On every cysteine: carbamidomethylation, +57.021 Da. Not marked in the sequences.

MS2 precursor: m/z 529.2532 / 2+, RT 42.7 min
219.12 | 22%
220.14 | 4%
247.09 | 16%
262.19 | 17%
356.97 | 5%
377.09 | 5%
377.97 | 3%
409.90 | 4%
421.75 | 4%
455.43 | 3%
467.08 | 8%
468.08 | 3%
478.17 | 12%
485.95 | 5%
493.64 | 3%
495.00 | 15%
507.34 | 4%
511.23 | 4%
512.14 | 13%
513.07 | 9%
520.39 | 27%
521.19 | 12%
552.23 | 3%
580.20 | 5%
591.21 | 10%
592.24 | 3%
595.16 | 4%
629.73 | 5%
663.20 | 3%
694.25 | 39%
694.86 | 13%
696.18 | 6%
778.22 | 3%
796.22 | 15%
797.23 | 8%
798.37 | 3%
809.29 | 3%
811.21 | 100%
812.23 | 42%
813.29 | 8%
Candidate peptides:
  FVGM[+31.9898]LTDSR - strong, 90%
Mods: dioxidation on M4 | Elemental formula: C44H72N12O16S | Calculated monoisotopic mass: 1056.4910 Da | Error: +0.8 ppm | Matched intensity: 64% | Cleavages seen: 5 of 8 | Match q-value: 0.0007 | Taxon: Escherichia coli | Measured neutral mass: 1056.492 Da
Fragment matches: 219.12: a2, 247.09: b2, 262.19: y2, 377.09: y3, 467.08: b4, 468.08: b4 isotope, 478.17: y4, 520.39: precursor-H2O++, 552.23: a5, 580.20: b5, 591.21: y5, 592.24: y5 isotope, 663.20: b6-H2O, 778.22: b7-H2O, 796.22: b7, 797.23: b7 isotope, 811.21: y7, 812.23: y7 isotope

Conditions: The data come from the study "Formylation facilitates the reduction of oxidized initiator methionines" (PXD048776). The sample material stems from Escherichia coli. The sample: method: C18 nanoLC, Orbitrap Fusion Lumos, positive mode, DDA CID. The proteins underwent trypsin digestion. Fragmentation used: CID. MS2 resolution: low (0.5 m/z tolerance).